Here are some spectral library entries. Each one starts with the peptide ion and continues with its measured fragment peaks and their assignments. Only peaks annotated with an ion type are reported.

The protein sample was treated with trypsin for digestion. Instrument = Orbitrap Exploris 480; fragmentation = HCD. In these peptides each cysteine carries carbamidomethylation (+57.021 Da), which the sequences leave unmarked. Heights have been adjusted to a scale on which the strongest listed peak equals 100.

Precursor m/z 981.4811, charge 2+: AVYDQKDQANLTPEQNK
129.102	6	y1-H2O
136.075	11	immonium Y
143.118	8	a2
147.112	3	y1
171.112	9	b2
261.155	11	y2
279.097	3	int. YD
334.176	3	b3
355.160	8	int. PEQ
371.204	4	y3-H2O
372.187	7	y3-NH3
389.213	9	y3
407.155	6	int. YDQ
449.202	5	b4
469.203	5	int. PEQN
518.256	3	y4
577.261	5	b5
597.297	4	y5-H2O
598.283	10	y5-NH3
615.308	100	y5
693.354	3	y12 2+
699.330	3	y6-NH3
705.349	6	b6
716.356	28	y6
748.381	4	y13-H2O 2+
748.872	9	y13-NH3 2+
757.382	13	y13 2+
814.896	9	y14 2+
820.382	11	b7
829.441	8	y7
887.915	3	y15-NH3 2+
896.427	20	y15 2+
943.483	13	y8
948.442	7	b8
972.474	11	prec-H2O 2+
972.970	26	prec-NH3 2+
1014.514	12	y9
1019.477	8	b9
1125.552	4	y10-NH3
1133.521	5	b10
1142.576	9	y10
1229.581	3	b11-NH3
1240.584	2	y11-NH3
1246.605	11	b11
1257.605	21	y11
1329.640	8	b12-H2O
1330.630	12	b12-NH3
1347.653	25	b12
1385.702	10	y12
1513.762	3	y13
1573.750	3	b14
1628.796	3	y14
Probability: 0.99

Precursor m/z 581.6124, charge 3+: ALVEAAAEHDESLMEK
102.055	9	immonium E
110.071	10	immonium H
129.102	25	y1-H2O
130.087	10	y1-NH3
147.113	23	y1
157.133	100	a2
185.128	58	b2
258.144	8	y2-H2O
276.155	7	y2
407.194	9	y3
594.762	13	y10 2+
630.279	20	y11 2+
665.801	36	y12 2+
721.313	18	y13-H2O 2+
730.318	31	y13 2+
779.855	41	y14 2+
851.380	9	y7
988.439	17	y8
1117.475	8	y9
Probability: 0.99

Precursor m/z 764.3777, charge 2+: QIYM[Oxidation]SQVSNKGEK
101.071	2	a1
129.102	11	y1-H2O
130.086	2	y1-NH3
136.075	11	immonium Y
147.113	8	y1
214.154	35	a2
224.139	4	b2-H2O
225.123	2	b2-NH3
242.149	16	b2
311.104	3	int. YM[Oxidation]
333.176	12	y3
387.198	3	b3-H2O
388.187	9	b3-NH3
405.211	6	b3
461.272	4	y4
534.243	2	b4-H2O
535.224	6	b4-NH3
552.245	2	b4
562.272	5	y10 2+
575.316	4	y5
611.807	9	y11-CH4SO 2+
622.257	2	b5-NH3
635.294	4	y11-NH3 2+
639.279	3	b5
643.804	23	y11 2+
662.347	19	y6
682.313	3	b12-H2O 2+
691.320	3	b12 2+
700.346	6	y12 2+
732.377	23	prec-CH4SO 2+
750.311	2	b6-NH3
755.373	65	prec-H2O 2+
755.867	100	prec-NH3 2+
761.416	12	y7
848.389	2	b7-H2O
849.379	3	b7-NH3
872.443	3	y8-NH3
889.467	7	y8
958.492	2	y9-H2O
959.475	2	y9-NH3
976.505	25	y9
1059.537	5	y10-CH4SO
1123.542	11	y10
1222.605	11	y11-CH4SO
1269.580	2	y11-NH3
1286.603	24	y11
Probability: 0.99

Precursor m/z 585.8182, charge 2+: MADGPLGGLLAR
104.053	96	immonium M
127.087	8	int. GP-CO
155.081	11	int. GP
171.112	10	int. LG
175.090	77	a2
175.118	20	y1
203.084	47	b2
228.133	11	int. LGG
244.092	15	int. ADG
246.156	10	y2
268.166	10	int. GPL
270.108	13	int. DGP
318.111	20	b3
359.240	11	y3
375.132	13	b4
398.755	36	y8 2+
427.266	13	y9 2+
529.346	30	y5
576.811	7	prec-H2O 2+
699.451	27	y7
796.503	67	y8
853.525	82	y9
950.547	9	y10-H2O
968.551	100	y10
1021.578	9	y11-H2O
1039.588	40	y11
Probability: 0.99

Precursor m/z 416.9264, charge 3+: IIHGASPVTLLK
110.071	5	immonium H
129.102	100	y1-H2O
130.086	7	y1-NH3
147.112	19	y1
187.145	6	y3 2+
199.180	78	a2
227.175	26	b2
242.185	5	y2-H2O
260.197	30	y2
329.687	8	b7-H2O 2+
335.729	7	y6 2+
338.692	11	b7 2+
364.233	4	b3
474.329	20	y4
561.313	9	b6-H2O
573.393	5	y5
579.324	20	b6
670.452	4	y6
Probability: 0.99